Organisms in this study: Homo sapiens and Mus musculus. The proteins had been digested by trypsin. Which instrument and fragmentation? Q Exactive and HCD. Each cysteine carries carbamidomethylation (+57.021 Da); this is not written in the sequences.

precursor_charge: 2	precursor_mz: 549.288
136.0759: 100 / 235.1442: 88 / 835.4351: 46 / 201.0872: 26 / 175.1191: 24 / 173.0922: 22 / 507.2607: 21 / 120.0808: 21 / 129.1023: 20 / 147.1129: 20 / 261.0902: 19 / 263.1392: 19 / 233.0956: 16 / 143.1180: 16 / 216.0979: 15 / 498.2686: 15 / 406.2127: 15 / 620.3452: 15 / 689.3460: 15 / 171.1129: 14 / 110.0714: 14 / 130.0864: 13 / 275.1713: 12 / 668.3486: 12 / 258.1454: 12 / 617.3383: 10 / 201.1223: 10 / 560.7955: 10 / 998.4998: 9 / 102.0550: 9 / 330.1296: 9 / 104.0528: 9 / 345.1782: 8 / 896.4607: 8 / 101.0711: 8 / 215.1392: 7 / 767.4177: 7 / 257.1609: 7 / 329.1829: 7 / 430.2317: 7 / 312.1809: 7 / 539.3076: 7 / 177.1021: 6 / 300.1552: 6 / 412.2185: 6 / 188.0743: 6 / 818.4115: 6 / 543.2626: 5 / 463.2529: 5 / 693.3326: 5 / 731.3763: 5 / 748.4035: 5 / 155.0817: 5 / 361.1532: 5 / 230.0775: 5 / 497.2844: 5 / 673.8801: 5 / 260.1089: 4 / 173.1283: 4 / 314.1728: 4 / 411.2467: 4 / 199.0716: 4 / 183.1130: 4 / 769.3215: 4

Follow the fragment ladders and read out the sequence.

The precursor sits at m/z 549.288 with charge 2+, so the neutral mass is 1096.561 Da.

The y series goes from the C-terminus, and its starting value is water plus a proton (19.018):
y1 147.1129: +128.0951 = K
y2 275.1713: +128.0584 = Q
y3 406.2127: +131.0414 = M
y4 507.2607: +101.0480 = T
y5 620.3452: +113.0845 = L/I
y6 748.4035: +128.0583 = Q
y7 835.4351: +87.0316 = S
y8 998.4998: +163.0647 = Y
Final y -> MH+: 99.07 = V

Peptide matched to the spectrum: VYSQLTMQK, computed mass 1096.559 Da. Telling L from I takes more than these masses.

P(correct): 0.99
What each peak is: {"Y immonium": 136.0759, "a2": 235.1442, "y7": 835.4351, "y4": 507.2607, "y1-H2O": 129.1023, "y1": 147.1129, "b2": 263.1392, "TM internal": 233.0956, "SQ internal": 216.0979, "y3": 406.2127, "y5": 620.3452, "y1-NH3": 130.0864, "y2": 275.1713, "y2-NH3": 258.1454, "y8": 998.4998, "M immonium": 104.0528, "Q immonium": 101.0711, "LT internal": 215.1392, "y2-H2O": 257.1609, "SQL internal": 329.1829, "SQLT internal": 430.2317, "y7-NH3": 818.4115, "y6-NH3": 731.3763, "y6": 748.4035, "TMQ internal": 361.1532, "MQ internal": 260.1089}